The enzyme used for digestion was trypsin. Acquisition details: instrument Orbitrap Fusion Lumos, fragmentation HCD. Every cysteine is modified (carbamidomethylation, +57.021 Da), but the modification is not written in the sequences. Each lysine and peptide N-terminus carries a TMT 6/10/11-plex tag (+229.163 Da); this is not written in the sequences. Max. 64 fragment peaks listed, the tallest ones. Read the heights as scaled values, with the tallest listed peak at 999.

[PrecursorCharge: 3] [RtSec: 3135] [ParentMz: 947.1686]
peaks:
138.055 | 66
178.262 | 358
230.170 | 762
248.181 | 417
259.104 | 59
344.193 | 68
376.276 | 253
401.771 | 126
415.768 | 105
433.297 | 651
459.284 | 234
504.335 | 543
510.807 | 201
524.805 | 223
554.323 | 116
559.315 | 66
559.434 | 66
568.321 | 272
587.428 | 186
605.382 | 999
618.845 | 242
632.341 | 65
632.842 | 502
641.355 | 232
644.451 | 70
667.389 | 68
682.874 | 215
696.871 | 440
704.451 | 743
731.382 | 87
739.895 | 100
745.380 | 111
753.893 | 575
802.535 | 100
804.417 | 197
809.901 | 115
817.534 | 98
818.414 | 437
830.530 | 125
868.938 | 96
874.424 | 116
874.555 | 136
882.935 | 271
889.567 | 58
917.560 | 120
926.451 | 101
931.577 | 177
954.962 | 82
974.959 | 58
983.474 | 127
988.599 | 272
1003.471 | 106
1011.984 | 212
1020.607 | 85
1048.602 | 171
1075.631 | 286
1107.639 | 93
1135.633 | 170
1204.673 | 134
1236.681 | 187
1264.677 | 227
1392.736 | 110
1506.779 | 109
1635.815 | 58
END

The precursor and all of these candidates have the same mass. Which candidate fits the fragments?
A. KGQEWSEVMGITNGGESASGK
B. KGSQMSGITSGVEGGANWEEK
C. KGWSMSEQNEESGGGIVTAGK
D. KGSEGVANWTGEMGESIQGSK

C, sequence KGWSMSEQNEESGGGIVTAGK. b and y ions matched: 4 for A, 3 for B, 34 for C and 5 for D.

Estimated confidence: 99%
Annotated peaks: y1 (376.276), y2 (433.297), y3 (504.335), y4 (605.382), y5 (704.451), y6 (817.534), y7 (874.555), y8 (931.577), y9 (988.599), y10 (1075.631), y11 (1204.673), b1 (587.428), b2 (644.451), b3 (830.530), b3++ (415.768), b4 (917.560), b4++ (459.284), b5 (1048.602), b5++ (524.805), b6 (1135.633), b6++ (568.321), b7 (1264.677), b7++ (632.842), b8 (1392.736), b8++ (696.871), b9 (1506.779), b9++ (753.893), b10 (1635.815), b10++ (818.414), b11++ (882.935), b12++ (926.451), b13++ (954.962), b14++ (983.474), b15++ (1011.984), b6-H2O++ (559.315), b9-NH3++ (745.380), b10-NH3++ (809.901), b11-NH3++ (874.424), b14-NH3++ (974.959), b15-NH3++ (1003.471), a1 (559.434), a3 (802.535), a4 (889.567), a5 (1020.607), a6 (1107.639), a7 (1236.681), int SGGG (259.104), whole tag (230.170)